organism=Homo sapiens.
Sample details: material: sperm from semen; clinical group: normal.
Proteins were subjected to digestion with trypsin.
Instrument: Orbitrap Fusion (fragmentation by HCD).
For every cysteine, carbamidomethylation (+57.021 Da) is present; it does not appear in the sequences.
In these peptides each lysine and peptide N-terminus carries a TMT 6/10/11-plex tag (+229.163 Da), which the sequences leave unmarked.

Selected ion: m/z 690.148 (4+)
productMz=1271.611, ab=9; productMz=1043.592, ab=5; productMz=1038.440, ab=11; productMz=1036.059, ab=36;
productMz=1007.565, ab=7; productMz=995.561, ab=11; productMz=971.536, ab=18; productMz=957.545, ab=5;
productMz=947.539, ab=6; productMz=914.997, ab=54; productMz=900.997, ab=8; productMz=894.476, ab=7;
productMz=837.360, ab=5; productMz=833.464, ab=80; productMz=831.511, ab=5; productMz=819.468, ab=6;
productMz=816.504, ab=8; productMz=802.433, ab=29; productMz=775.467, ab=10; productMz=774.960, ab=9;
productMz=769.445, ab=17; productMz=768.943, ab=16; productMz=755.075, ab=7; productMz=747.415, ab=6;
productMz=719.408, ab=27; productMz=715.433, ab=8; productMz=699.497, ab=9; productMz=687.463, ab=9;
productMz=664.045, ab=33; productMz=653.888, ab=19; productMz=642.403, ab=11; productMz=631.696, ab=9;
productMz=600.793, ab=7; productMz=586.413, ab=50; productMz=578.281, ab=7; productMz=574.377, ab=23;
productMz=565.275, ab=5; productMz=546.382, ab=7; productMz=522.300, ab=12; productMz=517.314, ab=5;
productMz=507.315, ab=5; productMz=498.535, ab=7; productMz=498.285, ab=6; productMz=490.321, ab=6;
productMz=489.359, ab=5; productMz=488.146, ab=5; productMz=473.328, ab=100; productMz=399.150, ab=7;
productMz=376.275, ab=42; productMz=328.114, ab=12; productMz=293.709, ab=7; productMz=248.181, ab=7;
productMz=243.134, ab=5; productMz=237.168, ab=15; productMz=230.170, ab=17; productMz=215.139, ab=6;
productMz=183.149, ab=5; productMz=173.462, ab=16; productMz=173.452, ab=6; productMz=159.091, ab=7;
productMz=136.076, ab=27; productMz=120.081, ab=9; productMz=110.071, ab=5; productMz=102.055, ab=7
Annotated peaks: 102.055 [imm E]; 136.076 [imm Y]; 215.139 [int. TI]; 230.170 [tag ion]; 237.168 [y(2)(2+)]; 243.134 [int. IE]; 376.275 [y(1)]; 473.328 [y(2)]; 517.314 [b(3)]; 574.377 [y(3)]; 653.888 [b(10)(2+)]; 687.463 [y(4)]; 719.408 [b(11)(2+)]; 768.943 [b(12)(2+)]; 769.445 [b(12)(2+)+i]; 816.504 [y(5)]; 833.464 [b(13)(2+)]; 914.997 [b(14)(2+)]; 971.536 [b(15)(2+)]; 1036.059 [b(16)(2+)]
Putative IDs:
  SVTIPRPTPQMVEYIELTPK, 99%
Share of listed intensity explained: 56%
Cleavages seen: 11 of 19
Source protein: Spermatogenesis-associated protein 31H1 (SPATA31H1, Q68DN1)
Location: 526-545
Organism: Homo sapiens
Precursor neutral mass: 2756.563 Da
Stretches of unproven order: S1-T3, I4-Q10
Another precursor seems to contribute: ELGICPDDAAVIPIK/3 at m/z 690.40, with 489.359 [y(2)]; 586.413 [y(3)]; 642.403 [b(4)]; 699.497 [y(4)]; 802.433 [b(5)]; 1271.611 [b(10)]